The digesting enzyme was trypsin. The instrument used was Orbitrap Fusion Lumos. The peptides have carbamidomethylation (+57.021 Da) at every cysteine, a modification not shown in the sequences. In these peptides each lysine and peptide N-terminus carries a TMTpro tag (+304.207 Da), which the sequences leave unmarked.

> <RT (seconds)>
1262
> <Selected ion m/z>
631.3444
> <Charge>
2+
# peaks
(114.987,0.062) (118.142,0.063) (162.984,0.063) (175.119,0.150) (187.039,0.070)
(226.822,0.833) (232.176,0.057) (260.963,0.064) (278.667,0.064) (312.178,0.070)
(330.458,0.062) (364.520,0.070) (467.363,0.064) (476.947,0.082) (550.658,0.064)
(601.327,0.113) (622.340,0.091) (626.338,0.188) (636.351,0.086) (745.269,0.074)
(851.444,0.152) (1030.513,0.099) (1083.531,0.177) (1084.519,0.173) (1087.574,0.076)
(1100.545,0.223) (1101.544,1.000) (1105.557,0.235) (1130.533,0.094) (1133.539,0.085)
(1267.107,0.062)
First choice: TTESQVHR
Estimated confidence: 95%
Precursor error: -0.4 ppm | Share of listed intensity explained: 17% | Backbone bonds with an ion: 4 of 7 | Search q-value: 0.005 | Measured neutral mass: 1260.674 Da
Explained peaks: y1 at 175.119, y2 at 312.178, precursor-H2O++ at 622.340, y5 at 626.338, b3 at 636.351, b5 at 851.444, b7 at 1087.574